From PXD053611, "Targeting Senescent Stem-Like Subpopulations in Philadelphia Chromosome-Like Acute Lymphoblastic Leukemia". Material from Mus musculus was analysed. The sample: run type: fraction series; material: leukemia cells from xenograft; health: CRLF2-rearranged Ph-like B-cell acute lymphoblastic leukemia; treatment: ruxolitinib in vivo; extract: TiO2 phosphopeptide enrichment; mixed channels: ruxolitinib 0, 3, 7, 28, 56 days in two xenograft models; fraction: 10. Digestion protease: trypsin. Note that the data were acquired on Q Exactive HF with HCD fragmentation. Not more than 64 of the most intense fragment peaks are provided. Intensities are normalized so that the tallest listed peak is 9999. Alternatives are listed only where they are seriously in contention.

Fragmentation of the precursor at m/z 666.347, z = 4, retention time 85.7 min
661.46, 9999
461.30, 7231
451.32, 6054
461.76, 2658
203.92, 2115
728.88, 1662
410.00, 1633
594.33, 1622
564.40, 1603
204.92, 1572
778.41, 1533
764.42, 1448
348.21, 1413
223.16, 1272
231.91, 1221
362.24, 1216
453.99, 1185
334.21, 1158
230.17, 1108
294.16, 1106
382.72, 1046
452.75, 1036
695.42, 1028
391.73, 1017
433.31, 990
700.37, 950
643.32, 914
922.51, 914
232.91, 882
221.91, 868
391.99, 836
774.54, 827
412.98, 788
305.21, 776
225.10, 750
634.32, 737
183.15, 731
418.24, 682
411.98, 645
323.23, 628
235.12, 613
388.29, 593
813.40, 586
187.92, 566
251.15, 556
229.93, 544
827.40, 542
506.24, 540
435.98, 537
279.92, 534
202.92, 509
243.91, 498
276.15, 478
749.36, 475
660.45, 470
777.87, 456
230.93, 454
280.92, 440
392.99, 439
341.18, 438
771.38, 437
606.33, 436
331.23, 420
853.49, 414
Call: [+304.2071]-GVPHSAS[+79.9663]PVS[+79.9663]PDGVHIPLK[+304.2071] (80%); [+304.2071]-GVPHS[+79.9663]ASPVS[+79.9663]PDGVHIPLK[+304.2071] (15%)
Too few site-determining ions to place the modification firmly.
From protein: Inactive rhomboid protein 2 (Rhbdf2, Q80WQ6)
Species: Mus musculus
Neutral mass: 2661.359 Da
Annotation, assuming the first:
661.46, 9999 <y3>
461.30, 7231 <b2>
451.32, 6054 <y1>
461.76, 2658 <b7-H3PO4²⁺>
203.92, 2115 <unknown>
728.88, 1662 <unknown>
410.00, 1633 <unknown>
594.33, 1622 <unknown>
564.40, 1603 <y2>
204.92, 1572 <unknown>
778.41, 1533 <unknown>
764.42, 1448 <y11-H2O²⁺>
348.21, 1413 <b4²⁺>
223.16, 1272 <internal-HI-CO>
231.91, 1221 <unknown>
362.24, 1216 <b1>
453.99, 1185 <unknown>
334.21, 1158 <unknown>
230.17, 1108 <unknown>
294.16, 1106 <internal-GVH>
382.72, 1046 <b5-H2O²⁺>
452.75, 1036 <unknown>
695.42, 1028 <b4>
391.73, 1017 <b5²⁺>
433.31, 990 <a2>
700.37, 950 <unknown>
643.32, 914 <b10-H3PO4²⁺>
922.51, 914 <b7-H3PO4>
232.91, 882 <unknown>
221.91, 868 <unknown>
391.99, 836 <unknown>
774.54, 827 <y4>
412.98, 788 <unknown>
305.21, 776 <intact tag>
225.10, 750 <unknown>
634.32, 737 <unknown>
183.15, 731 <unknown>
418.24, 682 <b6-H2O²⁺>
411.98, 645 <unknown>
323.23, 628 <unknown>
235.12, 613 <internal-PH>
388.29, 593 <unknown>
813.40, 586 <unknown>
187.92, 566 <unknown>
251.15, 556 <internal-HI>
229.93, 544 <unknown>
827.40, 542 <b14-H3PO4²⁺>
506.24, 540 <internal-PDGVH>
435.98, 537 <unknown>
279.92, 534 <unknown>
202.92, 509 <unknown>
243.91, 498 <unknown>
276.15, 478 <unknown>
749.36, 475 <b12-H3PO4²⁺>
660.45, 470 <unknown>
777.87, 456 <b13-H3PO4²⁺>
230.93, 454 <unknown>
280.92, 440 <unknown>
392.99, 439 <unknown>
341.18, 438 <unknown>
771.38, 437 <unknown>
606.33, 436 <unknown>
331.23, 420 <y3²⁺>
853.49, 414 <b6>